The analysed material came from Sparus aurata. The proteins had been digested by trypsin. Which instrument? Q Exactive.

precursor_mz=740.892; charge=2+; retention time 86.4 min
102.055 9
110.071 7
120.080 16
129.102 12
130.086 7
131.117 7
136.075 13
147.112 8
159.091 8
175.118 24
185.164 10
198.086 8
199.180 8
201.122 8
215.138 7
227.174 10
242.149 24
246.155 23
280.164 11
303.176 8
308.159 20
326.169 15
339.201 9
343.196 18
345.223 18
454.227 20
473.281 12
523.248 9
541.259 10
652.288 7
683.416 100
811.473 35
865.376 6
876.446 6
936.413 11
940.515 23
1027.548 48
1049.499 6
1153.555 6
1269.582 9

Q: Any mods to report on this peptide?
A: Modified: yes (cyclisation to pyroglutamate on the N-terminus).

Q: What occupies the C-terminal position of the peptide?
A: R, arginine.

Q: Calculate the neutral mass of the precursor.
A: In daltons, 1479.769, from (m/z − 1.00728) × 2.

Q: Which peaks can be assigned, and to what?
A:
- 175.118: y1 +R
- 246.155: y2 +A
- 345.223: y3 +V
- 473.281: y4 +Q
- 683.416: y6 +PL
- 811.473: y7 +Q
- 940.515: y8 +E
- 1027.548: y9 +S
- 326.169: b3 +(pyro)-QTL
- 454.227: b4 +Q
- 541.259: b5 +S
- 308.159: b3-H2O
- 523.248: b5-H2O
- 652.288: b6-H2O
- 215.138: int(TL)
- 242.149: int(LQ)
- 339.201: int(QPL)
- 343.196: int(TLQ)
- 102.055: Imm-E

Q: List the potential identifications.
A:
#1 (pyro)-QTLQSEQPLQVAR (0.99)
Probably co-isolated: LVGYLAC(cam)SLSDQR, charge 2, m/z 741.38; its peaks: y2 303.176, y7 865.376, y8 936.413, y9 1049.499, y11 1269.582